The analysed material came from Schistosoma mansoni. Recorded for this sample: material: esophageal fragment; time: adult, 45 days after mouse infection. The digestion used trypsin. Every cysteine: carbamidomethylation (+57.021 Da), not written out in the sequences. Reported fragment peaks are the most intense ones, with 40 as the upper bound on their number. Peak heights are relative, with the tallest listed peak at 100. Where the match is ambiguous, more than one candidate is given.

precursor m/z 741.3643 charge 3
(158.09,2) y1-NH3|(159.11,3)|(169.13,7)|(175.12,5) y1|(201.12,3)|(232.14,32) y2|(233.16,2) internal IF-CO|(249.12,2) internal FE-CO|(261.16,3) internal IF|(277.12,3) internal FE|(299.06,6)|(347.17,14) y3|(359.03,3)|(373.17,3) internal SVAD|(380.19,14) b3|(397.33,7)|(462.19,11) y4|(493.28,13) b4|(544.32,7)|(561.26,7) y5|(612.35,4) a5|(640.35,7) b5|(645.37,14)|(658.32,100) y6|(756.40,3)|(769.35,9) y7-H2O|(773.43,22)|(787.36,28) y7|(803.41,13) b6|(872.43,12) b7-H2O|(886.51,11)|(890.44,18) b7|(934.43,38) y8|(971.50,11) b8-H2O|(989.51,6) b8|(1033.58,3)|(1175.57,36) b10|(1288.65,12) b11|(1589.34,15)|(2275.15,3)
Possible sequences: {"IEHIFYSVADLFEPVDDGR": "very high, 99%"}
Mods: none
Chemical formula: C102H148N24O32
Calculated mass: 2221.0691 Da
Precursor error: +0.9 ppm
Explained intensity: 80%
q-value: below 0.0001
Source protein: Rab GDP dissociation inhibitor (G4VC25)
Position in protein: 381-399
Protein's organism: Schistosoma mansoni
Neutral mass: 2221.071 Da
Likely co-fragmented peptide: DSDGVDKELQTFIQTIQQR, charge 3, m/z 741.04; its peaks: y4 544.32, y5 645.37, y6 773.43, y7 886.51, y8 1033.58